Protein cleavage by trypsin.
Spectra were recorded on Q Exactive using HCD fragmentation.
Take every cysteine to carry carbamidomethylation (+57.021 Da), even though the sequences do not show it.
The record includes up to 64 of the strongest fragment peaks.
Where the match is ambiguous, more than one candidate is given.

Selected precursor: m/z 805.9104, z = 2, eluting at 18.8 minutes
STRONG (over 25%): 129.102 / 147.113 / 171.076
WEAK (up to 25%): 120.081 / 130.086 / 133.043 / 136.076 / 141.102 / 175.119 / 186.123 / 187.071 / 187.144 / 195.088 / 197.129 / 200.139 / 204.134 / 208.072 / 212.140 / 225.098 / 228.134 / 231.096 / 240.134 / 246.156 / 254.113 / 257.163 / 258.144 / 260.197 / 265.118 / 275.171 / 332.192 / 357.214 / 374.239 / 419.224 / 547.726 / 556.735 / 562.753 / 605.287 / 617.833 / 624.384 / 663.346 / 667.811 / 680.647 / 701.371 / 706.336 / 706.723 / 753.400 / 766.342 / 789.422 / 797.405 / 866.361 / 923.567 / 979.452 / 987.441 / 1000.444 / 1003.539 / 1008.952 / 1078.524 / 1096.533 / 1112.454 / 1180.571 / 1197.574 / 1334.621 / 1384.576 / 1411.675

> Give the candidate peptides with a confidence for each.
EGVKTENNDHINLK - very high, 99%

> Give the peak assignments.
y1 at 147.113, y2 at 260.197, y3 at 374.239, y5 at 624.384, y9 at 1096.533, y10 at 1197.574, y11(2+) at 663.346, b2 at 187.071, b9 at 987.441, b10(2+) at 562.753, y1-H2O at 129.102, y1-NH3 at 130.086, y3-NH3 at 357.214, y9-H2O at 1078.524, y10-NH3 at 1180.571, b12-NH3(2+) at 667.811, a3 at 258.144, p-NH3(2+) at 797.405

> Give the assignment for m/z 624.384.
m/z 624.384 is identified as y5, representing the last 5 residues (HINLK), charge 1+.

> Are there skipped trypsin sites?
Yes, 1: after K4.

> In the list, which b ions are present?
b2, b9 and b10.

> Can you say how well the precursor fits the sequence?
Error +0.2 ppm vs. calculated m/z 805.9103.